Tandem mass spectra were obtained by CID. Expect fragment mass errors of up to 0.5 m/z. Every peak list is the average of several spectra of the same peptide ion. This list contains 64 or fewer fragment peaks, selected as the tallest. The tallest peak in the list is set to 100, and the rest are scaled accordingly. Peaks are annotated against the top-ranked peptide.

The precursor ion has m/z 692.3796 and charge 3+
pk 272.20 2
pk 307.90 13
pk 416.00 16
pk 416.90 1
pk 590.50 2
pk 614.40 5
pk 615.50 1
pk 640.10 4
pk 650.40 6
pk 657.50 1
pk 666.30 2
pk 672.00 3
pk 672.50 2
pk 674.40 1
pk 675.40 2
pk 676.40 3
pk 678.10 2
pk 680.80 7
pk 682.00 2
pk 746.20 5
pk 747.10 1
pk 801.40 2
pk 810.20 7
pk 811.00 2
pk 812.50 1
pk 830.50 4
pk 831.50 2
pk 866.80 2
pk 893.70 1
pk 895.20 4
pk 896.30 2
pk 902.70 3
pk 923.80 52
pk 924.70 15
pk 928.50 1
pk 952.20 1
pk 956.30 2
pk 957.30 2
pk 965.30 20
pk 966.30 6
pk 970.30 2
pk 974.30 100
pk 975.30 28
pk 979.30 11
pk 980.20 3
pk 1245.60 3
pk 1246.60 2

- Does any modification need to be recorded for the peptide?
  No, none to report.

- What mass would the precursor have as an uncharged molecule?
  It comes to 2074.117 Da, via (m/z − 1.00728) × 3.

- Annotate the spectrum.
  614.40 = y5 | 307.90 = y5++ | 830.50 = y7 +TD | 416.00 = y7++ | 590.50 = y10++ +YAD | 640.10 = y11++ +V | 746.20 = y13++ +LV | 810.20 = y14++ +Q | 866.80 = y15++ +L | 895.20 = y16++ +G | 923.80 = y17++ +G | 974.30 = y18++ +T | 1245.60 = b12 | 902.70 = b17++ | 965.30 = y18-H2O++ or y18-NH3++ | 615.50 = y5 13C | 831.50 = y7 13C | 1246.60 = b12 13C

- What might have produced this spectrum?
  KTGGLQLVVYADTDSVRPR
Certainty: 0.99
Competing matches: nothing close